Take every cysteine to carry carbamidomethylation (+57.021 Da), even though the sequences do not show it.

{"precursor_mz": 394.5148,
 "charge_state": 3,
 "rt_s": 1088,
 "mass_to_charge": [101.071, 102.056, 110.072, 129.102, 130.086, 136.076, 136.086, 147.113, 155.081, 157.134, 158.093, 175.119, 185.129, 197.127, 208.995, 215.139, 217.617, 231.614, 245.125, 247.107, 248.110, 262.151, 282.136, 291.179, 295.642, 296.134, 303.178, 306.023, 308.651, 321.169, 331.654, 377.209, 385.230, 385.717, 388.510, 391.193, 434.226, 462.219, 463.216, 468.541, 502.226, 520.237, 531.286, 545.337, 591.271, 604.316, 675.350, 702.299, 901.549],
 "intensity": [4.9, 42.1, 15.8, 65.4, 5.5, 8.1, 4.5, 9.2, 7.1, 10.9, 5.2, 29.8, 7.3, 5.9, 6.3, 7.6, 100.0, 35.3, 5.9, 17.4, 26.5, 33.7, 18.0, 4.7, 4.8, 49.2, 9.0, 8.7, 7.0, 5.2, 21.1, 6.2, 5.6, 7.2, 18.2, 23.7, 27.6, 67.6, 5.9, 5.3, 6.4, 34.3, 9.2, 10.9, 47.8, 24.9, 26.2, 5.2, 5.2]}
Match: (-17.03)-QRGHEAEESR
P(correct): 0.99
PTMs: cyclisation to pyroglutamate on the N-terminus
Calculated monoisotopic mass: 1180.5221 Da
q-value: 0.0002
Protein: Oxysterol-binding protein 1 (OSBP, P22059)
Residues: 668-677
Neutral mass: 1180.523 Da
Order not fixed by the main ion series: Q1-H4
Marked peaks:
* 175.12 = y1
* 262.15 = y2
* 391.19 = y3
* 520.24 = y4
* 462.22 = b4
* 231.61 = b4 2+
* 296.13 = b5 2+
* 331.65 = b6 2+
* 158.09 = y1-NH3
* 245.13 = y2-NH3
* 502.23 = y4-H2O
* 702.30 = y6-H2O
* 434.23 = a4
* 388.51 = precursor-H2O 3+
* 591.27 = precursor 2+
* 101.07 = immonium Q
* 102.06 = immonium E
* 110.07 = immonium H

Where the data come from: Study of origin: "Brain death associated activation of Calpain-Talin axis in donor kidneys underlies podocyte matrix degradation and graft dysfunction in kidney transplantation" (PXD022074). Species of origin: Homo sapiens. Experimental condition: run type: fraction series; material: kidney cortex biopsy, pooled; fraction: gel slice 08. Protease for the digest: trypsin. The spectra were recorded on Q Exactive HF.